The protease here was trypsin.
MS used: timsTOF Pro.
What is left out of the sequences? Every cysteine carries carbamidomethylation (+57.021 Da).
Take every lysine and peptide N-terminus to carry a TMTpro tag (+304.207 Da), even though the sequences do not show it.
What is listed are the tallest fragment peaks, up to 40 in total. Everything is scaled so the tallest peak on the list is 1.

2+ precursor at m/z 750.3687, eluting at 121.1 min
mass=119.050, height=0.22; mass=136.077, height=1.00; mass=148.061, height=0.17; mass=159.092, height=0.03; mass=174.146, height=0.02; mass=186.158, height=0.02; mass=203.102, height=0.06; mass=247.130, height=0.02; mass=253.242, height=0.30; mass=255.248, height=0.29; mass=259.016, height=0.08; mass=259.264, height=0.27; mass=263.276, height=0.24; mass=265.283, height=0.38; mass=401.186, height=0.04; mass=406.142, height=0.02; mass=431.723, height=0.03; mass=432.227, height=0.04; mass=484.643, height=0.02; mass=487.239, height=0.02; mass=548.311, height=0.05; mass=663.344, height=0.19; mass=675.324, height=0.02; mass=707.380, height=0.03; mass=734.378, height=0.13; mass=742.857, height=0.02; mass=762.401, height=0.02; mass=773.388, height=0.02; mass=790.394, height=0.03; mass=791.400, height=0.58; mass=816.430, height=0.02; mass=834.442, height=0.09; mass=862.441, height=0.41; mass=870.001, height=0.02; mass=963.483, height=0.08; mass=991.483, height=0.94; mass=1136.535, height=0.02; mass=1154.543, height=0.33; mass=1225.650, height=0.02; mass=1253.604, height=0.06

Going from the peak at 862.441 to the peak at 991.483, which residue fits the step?
The spacing of 129.042 matches glutamate (E), whose residue mass is 129.043.

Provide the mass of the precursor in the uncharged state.
1498.723 Da, from (m/z − 1.00728) × 2.

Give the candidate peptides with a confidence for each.
WGDAGAEYVVE
Conf.: 0.99

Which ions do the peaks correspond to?
136.08	Y immonium
148.06	y1
159.09	W immonium
247.13	y2
548.31	b2
663.34	b3
734.38	b4
773.39	b5-H2O
791.40	b5
834.44	a6
862.44	b6
963.48	a7
991.48	b7
1136.54	b8-H2O
1154.54	b8
1253.60	b9

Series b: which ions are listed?
b2, b3, b4, b5, b6, b7, b8 and b9.

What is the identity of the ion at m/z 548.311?
Peak m/z 548.311 -> b2: the first 2 residues (WG), charge 1+.